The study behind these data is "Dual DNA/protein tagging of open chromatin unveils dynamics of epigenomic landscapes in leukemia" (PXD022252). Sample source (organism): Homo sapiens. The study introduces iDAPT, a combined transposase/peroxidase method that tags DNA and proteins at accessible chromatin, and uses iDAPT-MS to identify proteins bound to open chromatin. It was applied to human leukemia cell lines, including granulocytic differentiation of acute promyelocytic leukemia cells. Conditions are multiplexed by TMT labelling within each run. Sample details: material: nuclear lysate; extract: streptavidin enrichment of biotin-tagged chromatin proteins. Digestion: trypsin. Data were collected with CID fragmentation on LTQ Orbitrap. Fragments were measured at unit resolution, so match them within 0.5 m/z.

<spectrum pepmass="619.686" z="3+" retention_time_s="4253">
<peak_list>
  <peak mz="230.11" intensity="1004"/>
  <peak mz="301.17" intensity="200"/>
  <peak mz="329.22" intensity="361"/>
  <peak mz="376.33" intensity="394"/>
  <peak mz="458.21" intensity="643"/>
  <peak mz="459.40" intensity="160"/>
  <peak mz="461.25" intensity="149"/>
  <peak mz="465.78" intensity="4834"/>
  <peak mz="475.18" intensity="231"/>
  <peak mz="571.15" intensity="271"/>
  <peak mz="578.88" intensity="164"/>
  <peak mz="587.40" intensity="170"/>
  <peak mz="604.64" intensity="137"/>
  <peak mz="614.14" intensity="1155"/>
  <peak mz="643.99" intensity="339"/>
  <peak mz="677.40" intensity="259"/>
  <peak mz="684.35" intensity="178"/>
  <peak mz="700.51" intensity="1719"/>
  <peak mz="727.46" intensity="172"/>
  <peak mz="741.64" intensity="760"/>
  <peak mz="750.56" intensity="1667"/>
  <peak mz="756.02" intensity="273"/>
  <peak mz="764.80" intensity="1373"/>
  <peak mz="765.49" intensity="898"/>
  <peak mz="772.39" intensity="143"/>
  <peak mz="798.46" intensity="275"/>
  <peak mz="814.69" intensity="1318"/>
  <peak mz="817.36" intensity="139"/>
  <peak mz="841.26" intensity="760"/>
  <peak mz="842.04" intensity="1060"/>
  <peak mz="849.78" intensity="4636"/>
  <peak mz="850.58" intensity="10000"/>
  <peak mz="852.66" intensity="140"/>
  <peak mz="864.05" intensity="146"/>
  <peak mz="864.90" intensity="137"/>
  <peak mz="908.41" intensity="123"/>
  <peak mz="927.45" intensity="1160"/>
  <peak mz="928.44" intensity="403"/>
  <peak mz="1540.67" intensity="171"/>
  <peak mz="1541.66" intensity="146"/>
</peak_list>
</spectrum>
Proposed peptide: no peptide assigned